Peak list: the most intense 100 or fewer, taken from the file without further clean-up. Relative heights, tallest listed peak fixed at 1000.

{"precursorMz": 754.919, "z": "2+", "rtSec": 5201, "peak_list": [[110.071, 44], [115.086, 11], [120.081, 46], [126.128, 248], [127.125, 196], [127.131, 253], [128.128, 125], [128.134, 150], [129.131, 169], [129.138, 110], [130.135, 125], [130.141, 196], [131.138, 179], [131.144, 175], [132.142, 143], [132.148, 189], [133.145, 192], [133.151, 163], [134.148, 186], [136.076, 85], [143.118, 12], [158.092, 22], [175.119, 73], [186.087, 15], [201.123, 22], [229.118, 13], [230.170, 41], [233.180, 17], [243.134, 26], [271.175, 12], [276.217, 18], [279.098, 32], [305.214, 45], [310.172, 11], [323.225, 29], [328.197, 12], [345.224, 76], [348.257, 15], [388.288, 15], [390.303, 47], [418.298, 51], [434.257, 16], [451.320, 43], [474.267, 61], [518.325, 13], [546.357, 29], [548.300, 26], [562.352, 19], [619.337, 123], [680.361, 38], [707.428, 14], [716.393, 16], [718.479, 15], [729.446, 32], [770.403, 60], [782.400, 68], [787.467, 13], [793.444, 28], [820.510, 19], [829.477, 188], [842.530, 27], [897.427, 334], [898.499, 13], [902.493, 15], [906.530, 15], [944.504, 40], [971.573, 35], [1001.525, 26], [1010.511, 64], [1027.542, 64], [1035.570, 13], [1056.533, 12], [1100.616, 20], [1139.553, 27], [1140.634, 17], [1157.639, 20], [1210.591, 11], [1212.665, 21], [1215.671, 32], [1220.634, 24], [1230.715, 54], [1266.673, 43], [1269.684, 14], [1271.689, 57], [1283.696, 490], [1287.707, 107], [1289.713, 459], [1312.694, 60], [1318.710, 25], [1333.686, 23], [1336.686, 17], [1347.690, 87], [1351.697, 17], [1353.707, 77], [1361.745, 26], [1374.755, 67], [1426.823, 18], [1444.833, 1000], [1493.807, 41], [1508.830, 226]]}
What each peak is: 175.119 is y(1) +R, 345.224 is y(3) +GL, 474.267 is y(4) +E, 716.393 is y(6) +LE, 829.477 is y(7) +L, 944.504 is y(8) +D, 418.298 is b(1) +(+304.21)-L, 680.361 is b(3) +M(+15.99)D, 793.444 is b(4) +L, 906.530 is b(5) +L, 1035.570 is b(6) +E, 158.092 is y(1)-NH3, 271.175 is y(2)-NH3, 328.197 is y(3)-NH3, 1027.542 is y(9)-CH4SO, 729.446 is b(4)-CH4SO, 842.530 is b(5)-CH4SO, 971.573 is b(6)-CH4SO, 1100.616 is b(7)-CH4SO, 1157.639 is b(8)-CH4SO, 390.303 is a(1), 1508.830 is p, 305.214 is intact tag, 126.128 is reporter, 127.125 is reporter, 127.131 is reporter, 128.128 is reporter, 128.134 is reporter, 129.131 is reporter, 129.138 is reporter, 130.135 is reporter, 130.141 is reporter, 131.138 is reporter, 131.144 is reporter, 132.142 is reporter, 132.148 is reporter, 133.145 is reporter, 133.151 is reporter, 134.148 is reporter
Sequence: (+304.21)-LM(+15.99)DLLEEGLR, probability 0.90
PTMs: a TMTpro tag on the N-terminus and oxidation on M2
Matched intensity: 49%
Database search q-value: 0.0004
Protein: Arginine--tRNA ligase, cytoplasmic (Rars1, P40329)
Taxon: Rattus norvegicus
Residues whose order the peaks leave open: G8-L9

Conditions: The sample comes from Rattus norvegicus. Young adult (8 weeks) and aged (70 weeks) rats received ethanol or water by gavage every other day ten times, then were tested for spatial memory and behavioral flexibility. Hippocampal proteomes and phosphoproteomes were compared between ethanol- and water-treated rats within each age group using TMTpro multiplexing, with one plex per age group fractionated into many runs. Experimental condition: material: hippocampus; time: young adult (8 weeks old at start); tmt mix: ethanol gavage and water gavage rats; fraction: 23. The digest was prepared with trypsin. Instrument for these spectra: Q Exactive HF.